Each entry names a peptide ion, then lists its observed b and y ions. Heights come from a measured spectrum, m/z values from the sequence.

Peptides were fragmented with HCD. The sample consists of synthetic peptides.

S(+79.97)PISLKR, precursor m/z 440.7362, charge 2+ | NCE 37
175.119: 260 = y1; 252.169: 140 = y4++; 303.214: 50 = y2; 308.711: 10 = y5++; 357.237: 90 = y6++;
378.142: 20 = b3; 416.298: 90 = y3; 503.330: 999 = y4; 616.414: 270 = y5; 713.467: 50 = y6

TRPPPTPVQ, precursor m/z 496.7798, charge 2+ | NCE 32
147.076: 999 = y1; 246.145: 70 = y2; 258.156: 390 = b2; 275.161: 10 = b5++; 325.685: 50 = b6++;
343.198: 330 = y3; 355.209: 40 = b3; 374.211: 70 = b7++; 423.745: 20 = b8++; 444.245: 20 = y4;
452.262: 20 = b4; 541.298: 40 = y5; 549.314: 20 = b5; 638.351: 140 = y6; 650.362: 819 = b6;
735.404: 280 = y7; 747.415: 10 = b7; 846.483: 420 = b8

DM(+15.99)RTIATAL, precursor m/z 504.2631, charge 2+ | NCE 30
132.102: 829 = y1; 203.139: 809 = y2; 260.613: 20 = b4++; 263.070: 30 = b2; 304.187: 110 = y3;
317.155: 60 = b5++; 352.673: 130 = b6++; 375.224: 30 = y4; 403.197: 260 = b7++; 419.171: 40 = b3;
438.716: 90 = b8++; 520.218: 100 = b4; 633.302: 390 = b5; 704.340: 829 = b6; 745.457: 40 = y7;
805.387: 999 = b7; 876.424: 939 = b8

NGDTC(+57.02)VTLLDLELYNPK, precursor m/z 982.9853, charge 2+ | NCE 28
147.113: 30 = y1; 172.072: 170 = b2; 244.166: 380 = y2; 287.099: 170 = b3; 358.208: 390 = y3;
388.146: 270 = b4; 521.272: 200 = y4; 548.177: 150 = b5; 634.356: 220 = y5; 647.245: 200 = b6;
748.293: 100 = b7; 763.398: 180 = y6; 861.377: 110 = b8; 876.483: 240 = y7; 974.461: 210 = b9;
991.509: 709 = y8; 1089.488: 60 = b10; 1104.594: 769 = y9; 1217.678: 450 = y10; 1318.725: 999 = y11;
1331.615: 30 = b12; 1417.794: 280 = y12; 1444.699: 20 = b13; 1577.824: 160 = y13; 1678.872: 40 = y14

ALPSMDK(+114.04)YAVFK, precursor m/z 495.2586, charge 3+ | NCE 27
147.113: 50 = y1; 185.128: 140 = b2; 294.181: 120 = y2; 393.250: 50 = y3; 435.248: 10 = y6++;
464.287: 70 = y4; 558.281: 20 = y8++; 601.797: 40 = y9++; 627.350: 50 = y5; 650.324: 999 = y10++;
869.488: 30 = y6; 984.515: 30 = y7; 1115.555: 30 = y8; 1202.587: 40 = y9

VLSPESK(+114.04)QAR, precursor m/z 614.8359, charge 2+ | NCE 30
175.119: 40 = y1; 213.160: 270 = b2; 246.156: 30 = y2; 300.192: 120 = b3; 374.215: 40 = y3;
416.717: 20 = y6++; 465.244: 999 = y7++; 508.760: 689 = y8++; 565.302: 30 = y9++; 616.353: 40 = y4;
703.385: 180 = y5; 832.427: 110 = y6; 929.480: 559 = y7; 1016.512: 549 = y8; 1129.596: 20 = y9